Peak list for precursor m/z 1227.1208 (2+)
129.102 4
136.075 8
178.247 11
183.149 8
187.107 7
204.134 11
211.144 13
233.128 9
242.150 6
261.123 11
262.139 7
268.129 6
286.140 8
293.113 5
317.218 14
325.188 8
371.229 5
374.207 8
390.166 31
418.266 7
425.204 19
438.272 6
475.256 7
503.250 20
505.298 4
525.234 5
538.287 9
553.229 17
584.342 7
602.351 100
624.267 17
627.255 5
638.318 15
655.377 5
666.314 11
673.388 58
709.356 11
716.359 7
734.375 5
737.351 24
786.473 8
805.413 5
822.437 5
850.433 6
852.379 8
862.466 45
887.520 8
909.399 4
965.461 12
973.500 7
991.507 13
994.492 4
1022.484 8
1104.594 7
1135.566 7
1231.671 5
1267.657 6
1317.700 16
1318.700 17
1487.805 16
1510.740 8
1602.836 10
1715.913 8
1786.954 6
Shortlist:
1. LPYEYALDGISNTQTIAPSTLGK picked at isotope +1 | probable, 90%
Monoisotopic mass: 2451.2533 Da
Neutral mass: 2452.227 Da (M+1 peak)
Peak identities: y1-H2O at 129.102 | imm(Y) at 136.075 | a2 at 183.149 | y2-NH3 at 187.107 | y2 at 204.134 | b2 at 211.144 | PY-CO internal at 233.128 | PY internal at 261.123 | LDG internal at 286.140 | YE internal at 293.113 | y3 at 317.218 | b3 at 374.207 | PYE internal at 390.166 | y4 at 418.266 | a4 at 475.256 | b4 at 503.250 | y5 at 505.298 | PYEY internal at 553.229 | y6-H2O at 584.342 | y6 at 602.351 | PYEYA internal at 624.267 | a5 at 638.318 | y7-H2O at 655.377 | b5 at 666.314 | y7 at 673.388 | a6 at 709.356 | b6 at 737.351 | y8 at 786.473 | a7 at 822.437 | b7 at 850.433 | y9 at 887.520 | b8 at 965.461 | a9 at 994.492 | b9 at 1022.484 | b10 at 1135.566 | y13 at 1317.700 | y13 13C at 1318.700 | y15 at 1487.805 | y16 at 1602.836 | y17 at 1715.913 | y18 at 1786.954

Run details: Species of origin: Prevotella intermedia ATCC 25611 = DSM 20706. Sample details: strain: ATCC 25611. Enzyme: trypsin. The mass spectrometer was Orbitrap Fusion Lumos.